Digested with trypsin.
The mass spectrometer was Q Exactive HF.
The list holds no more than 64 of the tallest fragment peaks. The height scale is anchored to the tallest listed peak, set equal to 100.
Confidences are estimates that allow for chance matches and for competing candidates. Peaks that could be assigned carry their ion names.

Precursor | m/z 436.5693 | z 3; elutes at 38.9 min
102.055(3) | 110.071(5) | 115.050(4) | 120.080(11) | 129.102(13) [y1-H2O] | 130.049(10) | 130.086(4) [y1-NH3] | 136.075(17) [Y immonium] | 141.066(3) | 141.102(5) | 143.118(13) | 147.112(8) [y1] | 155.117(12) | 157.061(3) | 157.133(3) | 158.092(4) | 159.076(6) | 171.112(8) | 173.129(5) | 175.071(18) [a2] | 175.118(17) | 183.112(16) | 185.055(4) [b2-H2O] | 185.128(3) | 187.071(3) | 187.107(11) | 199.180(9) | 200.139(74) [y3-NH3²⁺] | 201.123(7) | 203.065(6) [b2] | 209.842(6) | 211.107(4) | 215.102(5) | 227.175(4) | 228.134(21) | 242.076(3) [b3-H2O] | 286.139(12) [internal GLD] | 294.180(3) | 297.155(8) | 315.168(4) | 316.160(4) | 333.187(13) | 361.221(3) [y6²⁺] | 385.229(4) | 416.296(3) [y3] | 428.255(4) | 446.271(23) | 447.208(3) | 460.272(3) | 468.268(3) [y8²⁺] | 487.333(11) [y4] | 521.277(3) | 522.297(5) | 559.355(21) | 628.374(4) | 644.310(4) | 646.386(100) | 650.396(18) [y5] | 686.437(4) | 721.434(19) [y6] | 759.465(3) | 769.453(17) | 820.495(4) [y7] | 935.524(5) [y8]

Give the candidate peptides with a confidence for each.
1. DSGLDVAYALRK | 0.99
Probably mixed in: NLSLLSAR (2+, m/z 437.26): y1 (175.118), b2 (228.134), b3 (315.168), y3 (333.187), y4 (446.271), y5 (559.355), y6 (646.386), y7 (759.465)